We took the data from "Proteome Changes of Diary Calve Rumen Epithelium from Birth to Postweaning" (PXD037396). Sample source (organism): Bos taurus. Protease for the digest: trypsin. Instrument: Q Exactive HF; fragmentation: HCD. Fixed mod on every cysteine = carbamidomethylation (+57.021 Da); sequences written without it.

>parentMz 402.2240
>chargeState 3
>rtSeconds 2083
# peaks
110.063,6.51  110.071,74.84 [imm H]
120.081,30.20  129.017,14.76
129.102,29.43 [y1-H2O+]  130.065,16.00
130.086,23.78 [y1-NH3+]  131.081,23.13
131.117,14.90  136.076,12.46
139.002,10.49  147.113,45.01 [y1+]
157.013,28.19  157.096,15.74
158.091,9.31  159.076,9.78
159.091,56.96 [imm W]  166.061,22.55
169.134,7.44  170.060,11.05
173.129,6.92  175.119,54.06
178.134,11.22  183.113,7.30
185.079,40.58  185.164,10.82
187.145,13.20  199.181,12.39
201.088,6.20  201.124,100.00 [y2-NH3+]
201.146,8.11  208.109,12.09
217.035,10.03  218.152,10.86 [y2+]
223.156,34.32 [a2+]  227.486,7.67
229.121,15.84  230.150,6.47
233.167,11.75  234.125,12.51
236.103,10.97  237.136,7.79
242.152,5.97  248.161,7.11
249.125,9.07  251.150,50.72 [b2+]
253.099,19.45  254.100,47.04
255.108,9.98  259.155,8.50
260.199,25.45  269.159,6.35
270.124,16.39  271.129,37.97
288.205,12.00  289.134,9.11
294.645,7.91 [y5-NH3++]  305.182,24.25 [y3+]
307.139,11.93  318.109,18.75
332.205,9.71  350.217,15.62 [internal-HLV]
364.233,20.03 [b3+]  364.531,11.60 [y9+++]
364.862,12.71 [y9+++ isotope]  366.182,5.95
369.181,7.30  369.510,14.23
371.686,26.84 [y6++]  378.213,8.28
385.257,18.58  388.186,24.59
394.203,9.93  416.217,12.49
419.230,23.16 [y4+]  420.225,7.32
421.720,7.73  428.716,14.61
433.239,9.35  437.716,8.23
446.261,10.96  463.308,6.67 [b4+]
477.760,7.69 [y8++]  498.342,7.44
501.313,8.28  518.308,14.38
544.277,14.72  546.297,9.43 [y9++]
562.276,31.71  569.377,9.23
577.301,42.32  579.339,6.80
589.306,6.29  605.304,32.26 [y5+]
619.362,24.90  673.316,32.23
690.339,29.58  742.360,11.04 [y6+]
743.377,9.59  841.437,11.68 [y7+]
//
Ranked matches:
1. LHLVHWNSAK | secure, 99%
PTMs: none
Formula: C56H85N17O13
Calculated mass: 1203.6513 Da
Mass error: -0.9 ppm
Explained intensity: 36%
Cleavages seen: 9 of 9
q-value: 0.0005
Measured neutral mass: 1203.650 Da
Order not fixed by the main ion series: none